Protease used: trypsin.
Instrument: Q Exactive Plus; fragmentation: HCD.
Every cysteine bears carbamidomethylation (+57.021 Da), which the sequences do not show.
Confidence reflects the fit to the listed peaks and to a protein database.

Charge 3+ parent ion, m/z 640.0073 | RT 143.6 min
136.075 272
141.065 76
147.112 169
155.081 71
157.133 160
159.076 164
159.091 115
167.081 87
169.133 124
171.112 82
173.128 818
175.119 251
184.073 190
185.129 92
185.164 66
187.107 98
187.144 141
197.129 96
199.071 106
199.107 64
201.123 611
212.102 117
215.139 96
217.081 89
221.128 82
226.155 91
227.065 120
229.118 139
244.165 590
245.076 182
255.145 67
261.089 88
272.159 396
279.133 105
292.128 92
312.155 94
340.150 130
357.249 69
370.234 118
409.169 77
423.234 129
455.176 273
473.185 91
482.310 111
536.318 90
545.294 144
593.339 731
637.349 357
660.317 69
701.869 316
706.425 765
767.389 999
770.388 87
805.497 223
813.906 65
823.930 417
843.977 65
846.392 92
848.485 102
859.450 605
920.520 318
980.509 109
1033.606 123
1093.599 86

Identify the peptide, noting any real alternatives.
SLAIMEYLEETRPIPR - 99%

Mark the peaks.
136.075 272 immonium Y
141.065 76 ?
147.112 169 ?
155.081 71 ?
157.133 160 internal LA-CO
159.076 164 ?
159.091 115 ?
167.081 87 ?
169.133 124 ?
171.112 82 ?
173.128 818 a2
175.119 251 y1
184.073 190 ?
185.129 92 internal LA
185.164 66 ?
187.107 98 ?
187.144 141 ?
197.129 96 ?
199.071 106 ?
199.107 64 ?
201.123 611 b2
212.102 117 ?
215.139 96 ?
217.081 89 ?
221.128 82 ?
226.155 91 ?
227.065 120 ?
229.118 139 ?
244.165 590 a3
245.076 182 ?
255.145 67 y2-NH3
261.089 88 internal ME
272.159 396 b3
279.133 105 ?
292.128 92 ?
312.155 94 ?
340.150 130 ?
357.249 69 ?
370.234 118 y6^2
409.169 77 ?
423.234 129 ?
455.176 273 ?
473.185 91 ?
482.310 111 y4
536.318 90 ?
545.294 144 ?
593.339 731 ?
637.349 357 y10^2
660.317 69 ?
701.869 316 y11^2
706.425 765 ?
767.389 999 b13^2
770.388 87 ?
805.497 223 ?
813.906 65 ?
823.930 417 b14^2
843.977 65 ?
846.392 92 ?
848.485 102 ?
859.450 605 y14^2
920.520 318 ?
980.509 109 y8-NH3
1033.606 123 ?
1093.599 86 y9-NH3

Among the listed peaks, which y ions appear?
y1, y4, y6, y10, y11 and y14.

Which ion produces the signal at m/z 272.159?
The ion observed at m/z 272.159 is b3. It represents the first 3 residues (SLA), charge 1+.